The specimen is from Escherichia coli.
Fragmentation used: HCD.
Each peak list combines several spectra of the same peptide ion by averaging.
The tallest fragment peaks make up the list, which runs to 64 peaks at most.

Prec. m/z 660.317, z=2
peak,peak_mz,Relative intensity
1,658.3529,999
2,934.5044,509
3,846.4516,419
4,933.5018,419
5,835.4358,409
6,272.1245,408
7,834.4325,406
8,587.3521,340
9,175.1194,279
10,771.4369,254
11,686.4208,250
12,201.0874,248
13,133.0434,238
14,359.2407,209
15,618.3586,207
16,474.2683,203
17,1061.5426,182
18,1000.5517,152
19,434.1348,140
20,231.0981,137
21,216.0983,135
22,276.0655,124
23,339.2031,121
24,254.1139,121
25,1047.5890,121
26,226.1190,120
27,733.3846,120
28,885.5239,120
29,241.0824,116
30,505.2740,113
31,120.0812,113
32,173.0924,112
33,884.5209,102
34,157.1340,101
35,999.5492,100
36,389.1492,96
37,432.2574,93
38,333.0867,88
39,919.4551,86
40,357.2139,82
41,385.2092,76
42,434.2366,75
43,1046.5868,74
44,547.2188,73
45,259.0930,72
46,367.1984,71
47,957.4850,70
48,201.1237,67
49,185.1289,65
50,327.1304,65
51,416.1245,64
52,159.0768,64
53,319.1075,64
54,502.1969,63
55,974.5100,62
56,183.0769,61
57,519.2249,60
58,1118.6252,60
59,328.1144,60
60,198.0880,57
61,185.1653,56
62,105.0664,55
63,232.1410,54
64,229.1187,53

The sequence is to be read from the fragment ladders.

The precursor ion at m/z 660.317 carries charge 2+, so its neutral mass is 1318.619 Da.

Stepping through the y ions from the C-terminus, beginning from water plus a proton (19.018):
y1 175.1194: +156.1016 = R
y3 359.2407: +184.1213 = perhaps A + L/I (order unknown)
y4 474.2683: +115.0276 = D
y5 587.3521: +113.0838 = L/I
y6 686.4208: +99.0687 = V
y? 846.4516: +160.0308 = perhaps C + G (order unknown)
y? 974.5100: +128.0584 = Q
y? 1061.5426: +87.0326 = S
Remaining mass between the last y ion and MH+: 258.08 = perhaps E + E

Putting the steps together: {258.08}SQ{160.0308}VLD{184.1213}R. This is not a full sequence. Leu and Ile weigh the same, so both are written L.

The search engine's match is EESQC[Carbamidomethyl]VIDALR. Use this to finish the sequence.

EE accounts for the 258.08 gap (calc. 258.085).
C[Carbamidomethyl] accounts for the 160.0308 gap (calc. 160.031).
AL accounts for the 184.1213 gap (calc. 184.121).
Whole peptide: calculated 1318.619 Da, measured 1318.619.

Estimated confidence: almost certain
Ion assignments: 133.0434 is imm. C(cam), 175.1194 is y1, 231.0981 is a2, 241.0824 is b2-H2O, 259.0930 is b2, 328.1144 is b3-H2O, 359.2407 is y3, 474.2683 is y4, 587.3521 is y5, 686.4208 is y6, 846.4516 is y7, 957.4850 is y8-NH3, 974.5100 is y8, 1061.5426 is y9